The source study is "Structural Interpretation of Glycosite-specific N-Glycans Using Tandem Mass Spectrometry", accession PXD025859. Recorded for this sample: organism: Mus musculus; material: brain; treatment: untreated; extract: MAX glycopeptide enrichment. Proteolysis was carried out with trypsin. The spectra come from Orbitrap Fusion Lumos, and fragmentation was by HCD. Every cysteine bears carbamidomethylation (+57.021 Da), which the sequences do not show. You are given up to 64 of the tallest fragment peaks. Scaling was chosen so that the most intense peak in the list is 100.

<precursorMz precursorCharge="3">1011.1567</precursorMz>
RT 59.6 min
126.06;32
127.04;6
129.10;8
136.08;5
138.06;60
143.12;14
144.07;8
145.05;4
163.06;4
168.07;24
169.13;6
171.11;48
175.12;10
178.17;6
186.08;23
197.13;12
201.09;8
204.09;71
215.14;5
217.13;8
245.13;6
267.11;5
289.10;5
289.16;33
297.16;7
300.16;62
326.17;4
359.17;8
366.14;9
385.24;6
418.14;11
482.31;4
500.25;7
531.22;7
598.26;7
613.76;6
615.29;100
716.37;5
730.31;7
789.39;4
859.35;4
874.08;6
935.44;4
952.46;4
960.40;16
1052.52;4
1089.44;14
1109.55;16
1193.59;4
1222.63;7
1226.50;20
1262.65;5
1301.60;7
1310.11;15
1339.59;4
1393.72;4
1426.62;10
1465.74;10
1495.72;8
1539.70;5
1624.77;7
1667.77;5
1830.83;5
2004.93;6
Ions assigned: imm Y = 136.08, a(2) = 143.12, b(2) = 171.11, y(1) = 175.12, AE internal = 201.09, PF-CO internal = 217.13, PF internal = 245.13, HE internal = 267.11, y(2) = 289.16, b(3) = 300.16, PFN internal = 359.17, y(5)-NH3 = 598.26, y(10) 2+ = 613.76, y(5) = 615.29, y(6) = 730.31, y(7) = 859.35, y(8) = 960.40, y(9) = 1089.44, y(10) = 1226.50, y(22)-NH3 2+ = 1301.60, y(22) 2+ = 1310.11, y(11) = 1339.59, y(12) = 1426.62, y(13) = 1539.70, y(14) = 1667.77, y(15) = 1830.83
First choice: VAEIPFNSTNKYQLSIHETEDPNDNR
Certainty: 99%
Modified residues: none; Monoisotopic mass: 3030.4319 Da; Error: +5.4 ppm; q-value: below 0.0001; Observed mass: 3030.448 Da